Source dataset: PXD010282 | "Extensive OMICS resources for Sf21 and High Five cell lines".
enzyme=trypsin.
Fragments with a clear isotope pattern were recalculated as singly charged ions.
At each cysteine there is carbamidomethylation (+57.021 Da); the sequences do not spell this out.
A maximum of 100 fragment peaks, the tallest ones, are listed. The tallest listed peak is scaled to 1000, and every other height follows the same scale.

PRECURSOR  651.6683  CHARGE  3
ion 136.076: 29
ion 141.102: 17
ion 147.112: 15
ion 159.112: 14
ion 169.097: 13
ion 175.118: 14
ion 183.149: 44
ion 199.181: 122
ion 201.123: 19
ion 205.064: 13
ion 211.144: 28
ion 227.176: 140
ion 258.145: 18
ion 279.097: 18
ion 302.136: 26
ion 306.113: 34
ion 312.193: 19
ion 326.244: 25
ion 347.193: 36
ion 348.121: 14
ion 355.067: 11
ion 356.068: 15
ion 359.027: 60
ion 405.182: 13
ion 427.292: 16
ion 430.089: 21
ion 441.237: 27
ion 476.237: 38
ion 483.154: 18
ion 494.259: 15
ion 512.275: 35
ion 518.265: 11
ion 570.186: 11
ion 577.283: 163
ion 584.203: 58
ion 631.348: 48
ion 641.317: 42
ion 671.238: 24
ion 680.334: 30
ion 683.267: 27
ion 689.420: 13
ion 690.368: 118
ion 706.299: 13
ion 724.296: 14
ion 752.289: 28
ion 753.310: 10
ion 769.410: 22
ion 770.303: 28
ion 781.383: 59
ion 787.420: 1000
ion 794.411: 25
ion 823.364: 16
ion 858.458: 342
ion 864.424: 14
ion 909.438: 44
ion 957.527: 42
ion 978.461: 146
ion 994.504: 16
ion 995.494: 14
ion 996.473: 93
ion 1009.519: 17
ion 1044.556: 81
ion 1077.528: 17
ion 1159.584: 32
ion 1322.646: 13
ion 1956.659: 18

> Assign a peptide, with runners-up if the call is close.
ILVTGM[+15.9949]YDSVAPLTEAEK
Conf.: near certain
Close rivals: none

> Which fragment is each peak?
- 147.112: y1
- 347.193: y3
- 476.237: y4
- 577.283: y5
- 690.368: y6
- 787.420: y7
- 858.458: y8
- 957.527: y9
- 1044.556: y10
- 1159.584: y11
- 1322.646: y12
- 227.176: b2
- 326.244: b3
- 427.292: b4
- 631.348: b6
- 794.411: b7
- 909.438: b8
- 996.473: b9
- 258.145: y2-H2O
- 769.410: y7-H2O
- 978.461: b9-H2O
- 1077.528: b10-H2O
- 199.181: a2
- 141.102: int(AP-CO)
- 169.097: int(AP)
- 183.149: int(PL-CO)
- 201.123: int(VT)
- 205.064: int(GM[+15.9949])
- 211.144: int(PL)
- 279.097: int(YD)
- 302.136: int(DSV)
- 306.113: int(TGM[+15.9949])
- 312.193: int(PLT)
- 405.182: int(VTGM[+15.9949])
- 441.237: int(PLTE)
- 483.154: int(GM[+15.9949]YD)
- 512.275: int(PLTEA)
- 641.317: int(PLTEAE)
- 136.076: Y immonium

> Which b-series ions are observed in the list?
b2, b3, b4, b6, b7, b8 and b9.

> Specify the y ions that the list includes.
y1, y3, y4, y5, y6, y7, y8, y9, y10, y11 and y12.